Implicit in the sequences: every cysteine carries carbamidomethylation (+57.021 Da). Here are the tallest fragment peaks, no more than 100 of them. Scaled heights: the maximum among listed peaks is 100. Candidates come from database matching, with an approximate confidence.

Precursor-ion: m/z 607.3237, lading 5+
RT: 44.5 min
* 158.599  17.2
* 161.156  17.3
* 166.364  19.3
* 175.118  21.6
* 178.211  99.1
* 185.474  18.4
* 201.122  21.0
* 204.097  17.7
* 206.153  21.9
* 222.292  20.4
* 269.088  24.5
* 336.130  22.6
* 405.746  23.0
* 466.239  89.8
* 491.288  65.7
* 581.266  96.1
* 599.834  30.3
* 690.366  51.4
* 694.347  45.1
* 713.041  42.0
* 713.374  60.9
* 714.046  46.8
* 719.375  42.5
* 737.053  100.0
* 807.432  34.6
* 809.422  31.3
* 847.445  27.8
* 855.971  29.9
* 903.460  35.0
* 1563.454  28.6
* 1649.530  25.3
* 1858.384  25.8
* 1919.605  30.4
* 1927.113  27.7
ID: QARPENIIVGIRPEHIEDSALLDGYAR
Confidence: 0.90
Runners-up: none close
Mods: none; Monoisotopic mass: 3031.5839 Da; Mass error: -0.6 ppm; Intensity explained: 27%; Backbone bonds with an ion: 7 of 26; Protein: Trehalose import ATP-binding protein SugC (sugC, I7FJ82); Taxon: Mycolicibacterium smegmatis; Neutral mass: 3031.582 Da; Order not fixed by the main ion series: Q1-I7, I8-H15, I16-A20, G24-A26
Annotation: y(1) = 175.12, y(4) = 466.24, y(5) = 581.27, y(6) = 694.35, y(7) = 807.43, b(7) = 809.42, b(15)^2+ = 855.97

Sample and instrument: The specimen is from Mycolicibacterium smegmatis. Anti-FLAG M2 resin immunoprecipitation from lysates, elution with 3x FLAG peptide, tryptic digestion; nanoLC on Acclaim PepMap100 50 cm column coupled to Orbitrap Fusion Lumos, label-free. Cleavage enzyme: trypsin. Mass spectrometer Orbitrap Fusion Lumos, fragmentation HCD.